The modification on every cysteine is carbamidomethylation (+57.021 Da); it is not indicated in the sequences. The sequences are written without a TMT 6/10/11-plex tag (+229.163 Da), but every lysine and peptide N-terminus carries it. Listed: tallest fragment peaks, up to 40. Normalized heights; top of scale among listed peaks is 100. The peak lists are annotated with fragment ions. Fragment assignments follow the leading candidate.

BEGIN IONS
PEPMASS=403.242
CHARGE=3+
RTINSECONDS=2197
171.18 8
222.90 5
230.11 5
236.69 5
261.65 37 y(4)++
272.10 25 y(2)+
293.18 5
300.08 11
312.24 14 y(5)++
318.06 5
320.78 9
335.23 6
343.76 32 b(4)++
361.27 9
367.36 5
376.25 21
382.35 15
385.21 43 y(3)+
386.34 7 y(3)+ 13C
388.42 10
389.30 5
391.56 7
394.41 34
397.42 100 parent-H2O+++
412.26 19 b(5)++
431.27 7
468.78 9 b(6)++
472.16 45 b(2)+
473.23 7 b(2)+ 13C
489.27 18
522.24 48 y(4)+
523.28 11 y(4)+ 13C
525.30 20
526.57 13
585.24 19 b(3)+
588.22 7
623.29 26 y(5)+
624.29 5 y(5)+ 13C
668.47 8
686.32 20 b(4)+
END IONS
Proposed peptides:
1. NQLTHLPR 0.99
Modified residues: only the fixed ones; Molecular formula: C50[13C]4H91N16[15N]O14; Theoretical neutral mass: 1206.7036 Da; Intensity explained: 66%; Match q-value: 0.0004; Measured neutral mass: 1206.704 Da

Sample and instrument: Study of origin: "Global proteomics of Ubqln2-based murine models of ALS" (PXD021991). Species in the dataset: Homo sapiens and Mus musculus. The sample: material: hippocampus; tmt channels: Ubqln2 knockout and wild type littermates mixed; method: TMT10-plex SPS-MS3, Orbitrap Fusion; fraction: 5. Digestion of the proteins employed trypsin. Fragmentation mode: CID. Expect fragment mass errors of up to 0.5 m/z.